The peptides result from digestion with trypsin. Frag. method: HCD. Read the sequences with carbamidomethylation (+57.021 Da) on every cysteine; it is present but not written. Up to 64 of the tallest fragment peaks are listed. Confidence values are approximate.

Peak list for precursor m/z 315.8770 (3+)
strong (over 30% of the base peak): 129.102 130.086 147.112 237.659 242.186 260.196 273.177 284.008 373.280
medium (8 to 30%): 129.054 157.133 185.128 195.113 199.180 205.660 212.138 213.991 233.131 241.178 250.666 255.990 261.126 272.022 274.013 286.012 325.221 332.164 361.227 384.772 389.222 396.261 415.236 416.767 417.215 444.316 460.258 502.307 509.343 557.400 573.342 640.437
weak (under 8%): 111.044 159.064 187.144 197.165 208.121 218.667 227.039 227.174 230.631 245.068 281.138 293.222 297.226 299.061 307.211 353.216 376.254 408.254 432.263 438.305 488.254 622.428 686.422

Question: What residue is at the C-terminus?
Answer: K = lysine.

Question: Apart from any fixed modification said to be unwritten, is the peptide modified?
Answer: Yes, as follows: oxidation on M3.

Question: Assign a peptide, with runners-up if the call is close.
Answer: LKM(ox)LALLK (very strong, 99%)

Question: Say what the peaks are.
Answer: {"129.102": "y1-H2O", "130.086": "y1-NH3", "147.112": "y1", "157.133": "int LA-CO", "185.128": "int LA", "187.144": "y3(2+)", "195.113": "b3(2+)", "199.180": "int LL-CO", "227.174": "int LL", "233.131": "int M(ox)L-CO", "242.186": "b2", "260.196": "y2", "261.126": "int M(ox)L", "325.221": "b3-CH4SO", "332.164": "int M(ox)LA", "361.227": "a3", "373.280": "y3", "384.772": "y7-CH4SO(2+)", "389.222": "b3", "408.254": "y7-NH3(2+)", "416.767": "y7(2+)", "438.305": "b4-CH4SO", "444.316": "y4", "460.258": "int KM(ox)LA", "502.307": "b4", "509.343": "b5-CH4SO", "557.400": "y5", "573.342": "b5", "622.428": "b6-CH4SO", "640.437": "y6-CH4SO", "686.422": "b6"}

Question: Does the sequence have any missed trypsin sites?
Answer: The number of missed sites is 1: after K2.

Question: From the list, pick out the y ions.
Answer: y1, y2, y3, y4, y5 and y7.